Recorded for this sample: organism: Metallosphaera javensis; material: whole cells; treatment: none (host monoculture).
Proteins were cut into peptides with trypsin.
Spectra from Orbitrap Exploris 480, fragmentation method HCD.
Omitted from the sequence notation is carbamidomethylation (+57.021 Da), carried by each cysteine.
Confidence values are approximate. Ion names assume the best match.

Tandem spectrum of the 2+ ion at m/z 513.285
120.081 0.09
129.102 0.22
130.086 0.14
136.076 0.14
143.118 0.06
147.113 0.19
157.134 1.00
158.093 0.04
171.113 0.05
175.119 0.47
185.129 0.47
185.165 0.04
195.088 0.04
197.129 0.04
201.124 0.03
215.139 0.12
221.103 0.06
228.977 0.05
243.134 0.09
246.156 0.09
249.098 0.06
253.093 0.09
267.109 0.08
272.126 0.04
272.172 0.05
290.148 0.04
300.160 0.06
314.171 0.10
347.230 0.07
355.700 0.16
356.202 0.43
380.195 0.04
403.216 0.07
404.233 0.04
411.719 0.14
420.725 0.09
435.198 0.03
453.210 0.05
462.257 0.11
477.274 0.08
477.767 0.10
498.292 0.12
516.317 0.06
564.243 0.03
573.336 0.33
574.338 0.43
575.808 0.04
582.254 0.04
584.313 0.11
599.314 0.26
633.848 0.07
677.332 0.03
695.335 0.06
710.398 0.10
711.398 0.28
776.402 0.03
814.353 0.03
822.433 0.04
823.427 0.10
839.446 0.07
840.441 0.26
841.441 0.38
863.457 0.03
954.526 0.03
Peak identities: 157.134 a2+; 185.129 b2+; 841.441 y7+; 599.314 y5+; 129.102 y1-H2O+; 147.113 y1+; 130.086 y1-NH3+; 462.257 y4+; 477.767 y8++; 314.171 b3+; 823.427 y7-H2O+; 347.230 y3+; 300.160 y5++; 453.210 int(IHDS); 380.195 int(EIH); 954.526 y8+
Proposed sequence: ALEIHDSLK
Confidence: very high, 99%
Molecular formula: C45H76N12O15 | Share of listed intensity explained: 40% | Backbone bonds with an ion: 7 of 8 | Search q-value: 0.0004